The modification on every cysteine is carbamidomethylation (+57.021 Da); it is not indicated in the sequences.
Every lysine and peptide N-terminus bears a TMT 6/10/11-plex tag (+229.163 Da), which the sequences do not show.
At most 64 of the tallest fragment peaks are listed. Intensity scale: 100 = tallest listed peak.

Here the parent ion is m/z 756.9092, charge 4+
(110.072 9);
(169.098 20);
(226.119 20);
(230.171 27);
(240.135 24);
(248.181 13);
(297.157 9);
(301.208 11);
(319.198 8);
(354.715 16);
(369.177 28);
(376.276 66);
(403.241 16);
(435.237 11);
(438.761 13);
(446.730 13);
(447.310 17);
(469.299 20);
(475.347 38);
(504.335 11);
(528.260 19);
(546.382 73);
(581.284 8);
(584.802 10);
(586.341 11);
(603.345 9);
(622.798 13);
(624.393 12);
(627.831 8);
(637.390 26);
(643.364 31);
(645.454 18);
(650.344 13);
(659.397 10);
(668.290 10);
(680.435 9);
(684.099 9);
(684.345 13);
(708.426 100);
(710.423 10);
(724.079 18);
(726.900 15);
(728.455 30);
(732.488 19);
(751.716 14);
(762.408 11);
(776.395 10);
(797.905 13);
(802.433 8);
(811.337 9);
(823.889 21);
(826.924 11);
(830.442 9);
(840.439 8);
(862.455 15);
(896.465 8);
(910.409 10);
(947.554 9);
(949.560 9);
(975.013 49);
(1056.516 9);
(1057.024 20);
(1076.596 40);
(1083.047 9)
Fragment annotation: nothing assigned
Match: none found
Neutral mass: 3023.608 Da

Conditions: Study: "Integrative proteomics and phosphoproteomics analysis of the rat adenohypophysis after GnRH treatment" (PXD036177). This one is from Rattus norvegicus. Sample conditions: material: adenohypophysis; multiplexed conditions: negative control and GnRH (gonadorelin) treated. Cleaved with trypsin. Measured on Q Exactive HF (HCD).